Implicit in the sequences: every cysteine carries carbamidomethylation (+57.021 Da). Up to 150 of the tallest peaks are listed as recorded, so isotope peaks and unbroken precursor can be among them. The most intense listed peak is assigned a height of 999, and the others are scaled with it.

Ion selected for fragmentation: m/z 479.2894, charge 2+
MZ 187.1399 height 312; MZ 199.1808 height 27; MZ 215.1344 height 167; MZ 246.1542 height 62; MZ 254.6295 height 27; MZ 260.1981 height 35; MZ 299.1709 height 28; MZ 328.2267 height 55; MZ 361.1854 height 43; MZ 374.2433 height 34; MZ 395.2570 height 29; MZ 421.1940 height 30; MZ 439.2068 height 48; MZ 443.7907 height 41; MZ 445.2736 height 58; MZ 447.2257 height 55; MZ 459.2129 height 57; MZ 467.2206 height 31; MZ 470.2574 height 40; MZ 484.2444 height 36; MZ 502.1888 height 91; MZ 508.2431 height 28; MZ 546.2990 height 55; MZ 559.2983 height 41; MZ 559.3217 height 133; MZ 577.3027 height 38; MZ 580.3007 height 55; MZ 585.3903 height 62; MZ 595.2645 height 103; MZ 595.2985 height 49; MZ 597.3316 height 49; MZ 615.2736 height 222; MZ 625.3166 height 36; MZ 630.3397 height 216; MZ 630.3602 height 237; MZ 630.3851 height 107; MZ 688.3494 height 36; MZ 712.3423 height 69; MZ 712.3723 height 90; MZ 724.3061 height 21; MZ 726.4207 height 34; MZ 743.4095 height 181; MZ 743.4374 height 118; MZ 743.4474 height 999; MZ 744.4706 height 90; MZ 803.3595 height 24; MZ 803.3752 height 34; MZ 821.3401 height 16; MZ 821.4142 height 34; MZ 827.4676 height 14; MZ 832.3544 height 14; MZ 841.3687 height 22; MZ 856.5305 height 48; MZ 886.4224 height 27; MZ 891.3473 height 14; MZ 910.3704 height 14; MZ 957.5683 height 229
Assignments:
mz,ion
260.1981,y2
328.2267,b3
374.2433,y3
445.2736,y4
559.3217,y5
630.3602,y6
726.4207,y7-NH3
743.4374,y7
856.5305,y8
ID: TLLANANLK, probability 0.99
Modified residues: none
Calculated mass: 956.5655 Da
Matched intensity: 15%
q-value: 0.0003
Protein's organism: Fasciola hepatica
Precursor neutral mass: 956.564 Da

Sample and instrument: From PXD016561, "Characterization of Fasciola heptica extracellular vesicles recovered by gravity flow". Sample from Fasciola hepatica. Experimental condition: material: extracellular vesicles from excretory-secretory products; time: adult stage, 5 h culture; extract: gravity flow dialysis isolation. Proteolytic enzyme: trypsin.